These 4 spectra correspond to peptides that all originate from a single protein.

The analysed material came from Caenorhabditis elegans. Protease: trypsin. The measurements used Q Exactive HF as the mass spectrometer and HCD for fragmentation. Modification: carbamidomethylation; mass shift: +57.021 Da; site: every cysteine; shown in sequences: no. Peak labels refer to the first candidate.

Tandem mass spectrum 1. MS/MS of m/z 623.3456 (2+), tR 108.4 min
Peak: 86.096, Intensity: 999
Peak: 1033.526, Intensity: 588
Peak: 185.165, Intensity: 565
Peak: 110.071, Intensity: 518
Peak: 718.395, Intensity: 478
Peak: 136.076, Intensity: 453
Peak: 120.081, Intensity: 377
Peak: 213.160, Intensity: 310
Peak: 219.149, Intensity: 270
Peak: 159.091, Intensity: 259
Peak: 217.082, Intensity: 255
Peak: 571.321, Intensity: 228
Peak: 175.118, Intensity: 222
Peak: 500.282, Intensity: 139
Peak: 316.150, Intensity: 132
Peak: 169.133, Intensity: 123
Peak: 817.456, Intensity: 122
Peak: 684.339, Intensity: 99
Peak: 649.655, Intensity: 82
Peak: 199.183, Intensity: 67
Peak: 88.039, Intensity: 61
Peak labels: 175.118 -> y1; 500.282 -> y4; 571.321 -> y5; 718.395 -> y6; 817.456 -> y7; 1033.526 -> y9; 213.160 -> b2; 185.165 -> a2; 217.082 -> int SE; 316.150 -> int VSE; 86.096 -> L/I immonium; 88.039 -> D immonium; 120.081 -> F immonium
Candidate: LVSEVFAPLDR
ID confidence: near certain

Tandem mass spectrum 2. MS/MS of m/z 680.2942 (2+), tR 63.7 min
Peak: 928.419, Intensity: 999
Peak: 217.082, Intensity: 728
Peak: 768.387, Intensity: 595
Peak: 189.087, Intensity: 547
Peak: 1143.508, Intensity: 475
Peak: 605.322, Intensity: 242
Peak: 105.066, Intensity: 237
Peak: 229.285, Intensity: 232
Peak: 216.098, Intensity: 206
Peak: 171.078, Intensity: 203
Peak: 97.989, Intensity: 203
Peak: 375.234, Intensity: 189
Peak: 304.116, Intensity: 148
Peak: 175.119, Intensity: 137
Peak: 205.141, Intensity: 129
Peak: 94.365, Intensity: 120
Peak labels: 175.119 -> y1; 375.234 -> y3; 605.322 -> y5; 768.387 -> y6; 928.419 -> y7; 1143.508 -> y9; 217.082 -> b2; 304.116 -> b3; 189.087 -> a2; 216.098 -> int SQ
Candidate: SESQCYTETVR
ID confidence: near certain

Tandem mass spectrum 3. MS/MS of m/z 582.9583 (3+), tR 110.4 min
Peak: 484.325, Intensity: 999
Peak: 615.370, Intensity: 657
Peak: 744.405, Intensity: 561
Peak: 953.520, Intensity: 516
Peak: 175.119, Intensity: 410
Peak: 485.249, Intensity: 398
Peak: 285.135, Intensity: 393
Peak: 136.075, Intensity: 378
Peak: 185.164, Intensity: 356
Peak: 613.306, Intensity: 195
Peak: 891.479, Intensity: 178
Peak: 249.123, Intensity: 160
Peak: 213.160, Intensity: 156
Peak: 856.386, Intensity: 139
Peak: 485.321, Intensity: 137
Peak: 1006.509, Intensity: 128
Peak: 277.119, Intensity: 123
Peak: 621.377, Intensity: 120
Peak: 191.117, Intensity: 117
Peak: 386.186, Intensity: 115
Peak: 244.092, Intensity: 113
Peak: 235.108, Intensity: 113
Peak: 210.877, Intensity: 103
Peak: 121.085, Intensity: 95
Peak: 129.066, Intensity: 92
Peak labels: 175.119 -> y1; 484.325 -> y4; 615.370 -> y5; 744.405 -> y6; 891.479 -> y7; 1006.509 -> y8; 285.135 -> b2; 386.186 -> b3; 485.249 -> b4; 613.306 -> b5; 856.386 -> b7; 185.164 -> int VI-CO; 213.160 -> int VI; 244.092 -> int QD; 249.123 -> int FT; 277.119 -> int FE
Candidate: HFTVQQDFEMPVIR
ID confidence: near certain

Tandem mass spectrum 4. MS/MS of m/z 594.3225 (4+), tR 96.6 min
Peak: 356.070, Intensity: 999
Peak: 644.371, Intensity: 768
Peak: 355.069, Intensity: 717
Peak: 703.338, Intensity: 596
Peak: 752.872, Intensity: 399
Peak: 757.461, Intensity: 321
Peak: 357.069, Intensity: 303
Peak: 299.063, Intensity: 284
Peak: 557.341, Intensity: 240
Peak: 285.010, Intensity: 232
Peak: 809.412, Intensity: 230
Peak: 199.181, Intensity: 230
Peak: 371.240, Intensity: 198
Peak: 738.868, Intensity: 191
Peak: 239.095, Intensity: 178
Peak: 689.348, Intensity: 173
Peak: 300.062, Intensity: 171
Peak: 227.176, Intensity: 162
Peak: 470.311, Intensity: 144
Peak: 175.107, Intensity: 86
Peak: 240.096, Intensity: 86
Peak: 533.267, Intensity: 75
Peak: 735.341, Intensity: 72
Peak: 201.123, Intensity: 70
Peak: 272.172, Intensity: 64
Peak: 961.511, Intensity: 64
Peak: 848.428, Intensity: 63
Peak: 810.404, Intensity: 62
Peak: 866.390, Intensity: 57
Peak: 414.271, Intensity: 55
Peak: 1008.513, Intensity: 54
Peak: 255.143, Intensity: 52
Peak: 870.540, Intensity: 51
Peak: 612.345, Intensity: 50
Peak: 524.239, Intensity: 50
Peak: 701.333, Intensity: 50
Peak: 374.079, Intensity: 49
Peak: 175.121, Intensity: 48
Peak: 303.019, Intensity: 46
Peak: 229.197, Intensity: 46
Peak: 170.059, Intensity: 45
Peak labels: 175.121 -> y1; 272.172 -> y2; 371.240 -> y3; 470.311 -> y4; 557.341 -> y5; 644.371 -> y6; 757.461 -> y7; 870.540 -> y8; 612.345 -> b5; 1008.513 -> b8; 533.267 -> b9++; 703.338 -> b13++; 752.872 -> b14++; 809.412 -> b15++; 255.143 -> y2-NH3; 199.181 -> int II-CO; 201.123 -> int IS; 227.176 -> int II
Candidate: VRQEVHCVGPEGGVIISSVVPR
ID confidence: near certain

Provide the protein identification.
AO13 ankyrin (unc-44, Q17343).